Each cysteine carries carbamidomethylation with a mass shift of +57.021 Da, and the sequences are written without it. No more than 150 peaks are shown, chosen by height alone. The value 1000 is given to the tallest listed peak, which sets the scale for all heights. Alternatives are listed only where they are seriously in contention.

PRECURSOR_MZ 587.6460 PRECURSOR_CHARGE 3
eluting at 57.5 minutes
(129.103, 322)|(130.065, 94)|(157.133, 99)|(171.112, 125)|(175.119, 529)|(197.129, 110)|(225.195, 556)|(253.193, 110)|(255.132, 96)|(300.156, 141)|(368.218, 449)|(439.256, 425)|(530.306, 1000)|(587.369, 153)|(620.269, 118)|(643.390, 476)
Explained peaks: 175.12 (y1); 530.31 (y5); 643.39 (y6); 620.27 (b5); 197.13 (a2); 171.11 (internal LG)
Call: (pyro)-QLEHEKQELLGAVQR
Posterior probability: 90%
Modified residues: cyclisation to pyroglutamate on the N-terminus; Formula: C76H125N23O25; Backbone bonds with an ion: 4 of 14

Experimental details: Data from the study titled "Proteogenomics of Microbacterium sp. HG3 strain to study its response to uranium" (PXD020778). Taxon: Microbacterium sp. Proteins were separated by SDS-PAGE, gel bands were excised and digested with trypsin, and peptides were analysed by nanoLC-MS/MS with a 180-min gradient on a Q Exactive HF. Experimental condition: strain: HG3. Digestion of the proteins employed trypsin. Acquired on Q Exactive HF.